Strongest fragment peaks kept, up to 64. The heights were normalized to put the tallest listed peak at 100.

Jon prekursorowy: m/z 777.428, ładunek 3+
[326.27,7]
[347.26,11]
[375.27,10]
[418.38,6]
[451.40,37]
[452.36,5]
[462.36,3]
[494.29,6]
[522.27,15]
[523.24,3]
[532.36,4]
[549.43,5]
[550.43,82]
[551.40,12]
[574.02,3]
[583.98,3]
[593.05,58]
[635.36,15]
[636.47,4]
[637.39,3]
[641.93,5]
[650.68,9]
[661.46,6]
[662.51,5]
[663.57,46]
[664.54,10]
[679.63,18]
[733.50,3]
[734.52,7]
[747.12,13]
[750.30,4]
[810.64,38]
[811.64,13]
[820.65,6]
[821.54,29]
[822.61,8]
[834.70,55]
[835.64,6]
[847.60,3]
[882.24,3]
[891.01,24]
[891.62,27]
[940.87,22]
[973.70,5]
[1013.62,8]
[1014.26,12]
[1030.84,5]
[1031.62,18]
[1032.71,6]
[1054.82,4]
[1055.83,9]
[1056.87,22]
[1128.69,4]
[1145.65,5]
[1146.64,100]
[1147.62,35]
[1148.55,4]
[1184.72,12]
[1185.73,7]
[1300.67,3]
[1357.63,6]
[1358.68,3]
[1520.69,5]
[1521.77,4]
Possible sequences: {"(+304.21)-LNEC(+57.02)PLDPGGYFIVK(+304.21)": "confident, 99%"}
Chemical formula: C93[13C]14H168N24[15N]2O29S; Matched intensity: 76%; Observed mass: 2329.262 Da; Residues whose order the peaks leave open: N2-E3, P5-L6, P8-G9
Labelled peaks:
b7: 1146.64
y2: 550.43
y8^2: 593.05
b12^2: 834.70
y3: 663.57
y4: 810.64
y1: 451.40
b7+i: 1147.62
b4: 821.54
b13^2 or y13-H2O^2: 891.01
b14^2: 940.87
b10^2: 679.63
b6: 1031.62
y4+i: 811.64
y8: 1184.72
y2+i: 551.40
y3+i: 664.54
y9^2: 650.68
b4+i: 822.61
b6-H2O or y6-NH3: 1013.62
y8+i: 1185.73
b10: 1357.63
b3: 661.46
b1: 418.38
b6+i: 1032.71
b11: 1520.69
y1+i: 452.36
y5: 973.70
y6: 1030.84
b11+i: 1521.77
b7-H2O: 1128.69
b10+i: 1358.68
b7^2: 574.02
b9: 1300.67

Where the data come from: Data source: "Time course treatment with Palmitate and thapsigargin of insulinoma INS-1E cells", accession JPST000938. The biological source of the sample is Rattus rattus. Sample details: material: INS-1E insulinoma cells; strain: INS-1E. The proteins had been digested by trypsin. Instrument = LTQ Orbitrap Velos; fragmentation = CID. Fragment tolerance: 0.5 m/z.